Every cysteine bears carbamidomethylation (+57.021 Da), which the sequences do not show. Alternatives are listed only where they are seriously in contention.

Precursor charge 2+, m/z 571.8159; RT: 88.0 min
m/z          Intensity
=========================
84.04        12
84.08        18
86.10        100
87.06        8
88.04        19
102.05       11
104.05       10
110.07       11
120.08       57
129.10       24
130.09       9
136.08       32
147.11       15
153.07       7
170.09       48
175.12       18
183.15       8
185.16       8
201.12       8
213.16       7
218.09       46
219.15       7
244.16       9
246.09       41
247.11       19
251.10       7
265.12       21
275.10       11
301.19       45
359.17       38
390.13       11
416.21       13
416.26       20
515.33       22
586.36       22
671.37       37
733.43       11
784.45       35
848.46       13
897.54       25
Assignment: NMLLVGVDGPK
Conf.: very high
Alternative assignments: none
PTMs: none
Theoretical neutral mass: 1141.6165 Da
Precursor error: +0.6 ppm
Backbone bonds with an ion: 7 of 10
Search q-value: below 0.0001
Protein match: Filamin A (flna, A0A671TIY6)
Position in protein: 2539-2549
Species: Sparus aurata
Residues whose order the peaks leave open: N1-M2, V5-V7
Fragment annotation: K-NH3 immonium 84.08; L/I immonium 86.10; a1+ 87.06; D immonium 88.04; M immonium 104.05; y1-H2O+ 129.10; y1-NH3+ 130.09; y1+ 147.11; int(LV-CO) 185.16; int(LV) 213.16; a2+ 218.09; y2+ 244.16; b2+ 246.09; y3+ 301.19; b3+ 359.17; y4+ 416.21; y7+ 671.37; y8+ 784.45; y9+ 897.54
Likely also present: EYDFAVAVAR (2+, m/z 570.79): y1+ 175.12; y4+ 416.26; y5+ 515.33; y6+ 586.36; y7+ 733.43; y8+ 848.46

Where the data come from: Derived from Sparus aurata. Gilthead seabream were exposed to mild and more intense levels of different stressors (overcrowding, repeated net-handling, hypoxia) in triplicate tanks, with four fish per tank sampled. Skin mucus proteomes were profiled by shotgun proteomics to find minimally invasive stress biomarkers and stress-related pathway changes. Sample conditions: material: skin mucus; treatment: hypoxia. Proteolytic enzyme: trypsin. The mass spectrometer used for acquisition was Q Exactive.